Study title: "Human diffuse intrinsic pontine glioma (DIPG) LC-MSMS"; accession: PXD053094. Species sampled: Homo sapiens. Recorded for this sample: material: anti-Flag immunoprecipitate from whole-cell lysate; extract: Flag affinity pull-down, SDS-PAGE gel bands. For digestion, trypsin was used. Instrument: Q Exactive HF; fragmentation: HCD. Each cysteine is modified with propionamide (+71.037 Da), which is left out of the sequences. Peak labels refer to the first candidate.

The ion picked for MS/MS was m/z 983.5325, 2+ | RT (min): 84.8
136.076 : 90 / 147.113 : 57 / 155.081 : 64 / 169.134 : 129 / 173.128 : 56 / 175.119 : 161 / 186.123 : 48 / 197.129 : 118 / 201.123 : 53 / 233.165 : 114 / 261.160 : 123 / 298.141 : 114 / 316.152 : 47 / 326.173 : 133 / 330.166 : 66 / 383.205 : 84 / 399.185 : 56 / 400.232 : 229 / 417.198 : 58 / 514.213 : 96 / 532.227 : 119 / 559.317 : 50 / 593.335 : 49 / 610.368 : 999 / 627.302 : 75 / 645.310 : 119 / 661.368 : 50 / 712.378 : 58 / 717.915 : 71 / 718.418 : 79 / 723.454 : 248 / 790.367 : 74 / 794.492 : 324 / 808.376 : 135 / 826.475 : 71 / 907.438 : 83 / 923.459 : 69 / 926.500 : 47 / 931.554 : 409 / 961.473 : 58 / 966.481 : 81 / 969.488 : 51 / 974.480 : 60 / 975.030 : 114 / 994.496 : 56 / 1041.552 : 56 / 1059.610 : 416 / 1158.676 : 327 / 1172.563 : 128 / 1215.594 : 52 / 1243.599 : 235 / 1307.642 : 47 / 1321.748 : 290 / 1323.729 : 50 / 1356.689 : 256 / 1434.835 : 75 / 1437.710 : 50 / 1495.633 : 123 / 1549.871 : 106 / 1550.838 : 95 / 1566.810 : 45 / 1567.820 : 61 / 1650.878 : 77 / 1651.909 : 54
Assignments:
175.12 → y1
400.23 → y3
610.37 → y5
723.45 → y6
794.49 → y7
931.55 → y8
1059.61 → y9
1158.68 → y10
1321.75 → y11
661.37 → y11++
1434.84 → y12
717.92 → y12++
1549.87 → y13
1650.88 → y14
316.15 → b3
417.20 → b4
532.23 → b5
645.31 → b6
808.38 → b7
907.44 → b8
1172.56 → b10
1243.60 → b11
1356.69 → b12
1566.81 → b14
383.21 → y3-NH3
593.34 → y5-NH3
298.14 → b3-H2O
399.19 → b4-H2O
514.21 → b5-H2O
627.30 → b6-H2O
790.37 → b7-H2O
173.13 → SL-CO internal
201.12 → SL internal
330.17 → LTD internal
136.08 → immonium Y
718.42 → y12++ M+1
1567.82 → b14 M+1
Top candidate: DSLTDLYVQHAIPLPQR
Certainty: very high
Next best: none
Mods: none
Backbone bonds with an ion: 12 of 16
Source protein: Ashwin (C2orf49, Q9BVC5)
Residues: 47-63
Organism: Homo sapiens
Residues whose order the peaks leave open: D1-L3, P13-L14, P15-Q16